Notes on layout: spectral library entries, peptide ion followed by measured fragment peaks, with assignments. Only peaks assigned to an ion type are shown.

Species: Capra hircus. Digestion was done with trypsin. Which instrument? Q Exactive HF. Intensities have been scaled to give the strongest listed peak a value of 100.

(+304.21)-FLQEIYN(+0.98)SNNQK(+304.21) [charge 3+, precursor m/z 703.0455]
1213.637|5 [b7+]
1155.558|4 [y7-NH3+]
1098.613|3 [b6+]
1009.528|4 [y6+]
992.489|5 [y6-NH3+]
935.547|25 [b5+]
907.553|5 [a5+]
894.491|5 [y5+]
877.467|4 [y5-NH3+]
822.463|100 [b4+]
807.459|4 [y4+]
805.442|5 [b4-NH3+]
794.467|18 [a4+]
790.434|3 [y4-NH3+]
693.419|65 [b3+]
676.390|5 [b3-NH3+]
665.428|7 [a3+]
579.372|9 [y2+]
565.362|53 [b2+]
562.349|15 [y2-NH3+]
561.362|4 [y2-H2O+]
537.368|11 [a2+]
452.277|100 [b1+]
451.318|47 [y1+]
424.283|16 [a1+]
371.192|7 [internal LQE]
347.217|4 [y3++]
305.209|27 [intact tag]
279.099|11 [internal YN(+0.98)]
258.109|13 [internal QE]
251.103|5 [internal YN(+0.98)-CO]
242.150|9 [internal LQ]
240.099|4 [internal QE-H2O]
230.112|2 [internal QE-CO]
203.066|5 [internal N(+0.98)S]
202.083|5 [internal SN]
184.072|3 [internal SN-H2O]
136.076|83 [imm Y]
102.055|21 [imm E]
101.071|21 [imm Q]
How sure: almost certain

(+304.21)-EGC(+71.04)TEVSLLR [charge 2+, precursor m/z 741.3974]
1176.581|6 [b8-H2O+]
1081.508|14 [b7+]
1063.496|16 [b7-H2O+]
1048.545|66 [y9+]
994.485|11 [b6+]
991.525|12 [y8+]
895.409|34 [b5+]
877.410|3 [b5-H2O+]
867.414|8 [a5+]
817.481|13 [y7+]
766.370|10 [b4+]
748.357|4 [b4-H2O+]
738.372|3 [a4+]
732.399|8 [prec-H2O++]
716.432|14 [y6+]
698.426|4 [y6-H2O+]
665.322|10 [b3+]
637.323|9 [a3+]
587.388|32 [y5+]
491.273|13 [b2+]
488.317|14 [y4+]
471.296|5 [y4-NH3+]
462.164|3 [internal GC(+71.04)TE]
434.251|40 [b1+]
406.256|9 [a1+]
405.141|3 [internal C(+71.04)TE]
401.287|5 [y3+]
384.263|5 [y3-NH3+]
305.210|11 [intact tag]
288.203|10 [y2+]
271.177|20 [y2-NH3+]
231.098|5 [internal TE]
201.123|7 [internal SL]
175.119|100 [y1+]
173.129|3 [internal SL-CO]
158.093|14 [y1-NH3+]
112.088|8 [imm R-NH3]
102.055|9 [imm E]
How sure: highly likely